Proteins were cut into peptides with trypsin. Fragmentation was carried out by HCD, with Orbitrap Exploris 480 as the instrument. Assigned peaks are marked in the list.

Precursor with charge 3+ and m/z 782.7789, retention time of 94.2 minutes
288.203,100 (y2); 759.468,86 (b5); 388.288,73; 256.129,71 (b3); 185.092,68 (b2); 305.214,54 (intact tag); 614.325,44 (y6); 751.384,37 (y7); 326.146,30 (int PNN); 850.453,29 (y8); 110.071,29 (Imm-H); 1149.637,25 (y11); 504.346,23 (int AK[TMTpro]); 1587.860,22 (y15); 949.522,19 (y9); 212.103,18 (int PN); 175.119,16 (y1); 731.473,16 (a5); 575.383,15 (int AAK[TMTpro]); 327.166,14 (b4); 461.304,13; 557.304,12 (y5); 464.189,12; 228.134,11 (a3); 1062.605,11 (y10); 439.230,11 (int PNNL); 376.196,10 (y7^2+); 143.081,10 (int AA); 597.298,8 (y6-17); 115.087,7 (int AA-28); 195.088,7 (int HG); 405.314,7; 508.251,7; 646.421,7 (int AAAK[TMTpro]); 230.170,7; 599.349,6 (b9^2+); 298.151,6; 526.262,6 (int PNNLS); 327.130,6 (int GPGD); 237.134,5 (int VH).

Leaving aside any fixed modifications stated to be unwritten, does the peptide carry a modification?
Yes, specifically acetylation on the N-terminus and a TMTpro tag on K5.

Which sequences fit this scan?
[Acetyl]-AAAAK[TMTpro]PNNLSLVVHGPGDLR [99%]

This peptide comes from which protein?
Sorbitol dehydrogenase (SORD, Q00796), residues 2 to 21.

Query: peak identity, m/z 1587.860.
The identity of the m/z 1587.860 peak is y15: the last 15 residues (PNNLSLVVHGPGDLR), charge 1+.